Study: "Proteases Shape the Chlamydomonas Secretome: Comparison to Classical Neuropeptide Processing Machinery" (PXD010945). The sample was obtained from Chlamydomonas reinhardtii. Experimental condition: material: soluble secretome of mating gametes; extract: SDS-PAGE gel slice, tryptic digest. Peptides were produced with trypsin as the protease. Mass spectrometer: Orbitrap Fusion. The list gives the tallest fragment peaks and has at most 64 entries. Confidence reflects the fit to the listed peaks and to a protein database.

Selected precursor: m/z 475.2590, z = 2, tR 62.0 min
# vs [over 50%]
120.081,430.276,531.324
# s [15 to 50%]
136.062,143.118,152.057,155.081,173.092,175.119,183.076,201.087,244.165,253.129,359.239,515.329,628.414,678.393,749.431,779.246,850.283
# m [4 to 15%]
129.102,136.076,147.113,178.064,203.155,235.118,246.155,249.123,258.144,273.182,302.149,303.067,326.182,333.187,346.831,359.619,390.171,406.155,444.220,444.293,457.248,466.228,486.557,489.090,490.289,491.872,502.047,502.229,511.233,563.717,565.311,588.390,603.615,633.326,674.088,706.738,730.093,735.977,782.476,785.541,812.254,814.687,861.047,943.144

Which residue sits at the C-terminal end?
Arginine (R)

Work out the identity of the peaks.
y1 +R at 175.119, y2 +A at 246.155, y3 +L at 359.239, y4 +A at 430.276, y5 +T at 531.324, y6 +F at 678.393, y7 +A at 749.431, b2 +EA at 201.087, b2-H2O at 183.076, b5-H2O at 502.229, a2 at 173.092, int(FT) at 249.123, Imm-F at 120.081

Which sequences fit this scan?
EAAFTALAR (prob. 99%)

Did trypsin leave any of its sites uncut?
None were missed.

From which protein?
TOG domain-containing protein (CHLRE_09g395500v5, A0A2K3DD76), residues 357 to 365.

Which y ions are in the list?
y1, y2, y3, y4, y5, y6 and y7.

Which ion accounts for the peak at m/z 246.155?
Identity of m/z 246.155: y2 - the last 2 residues (AR), charge 1+.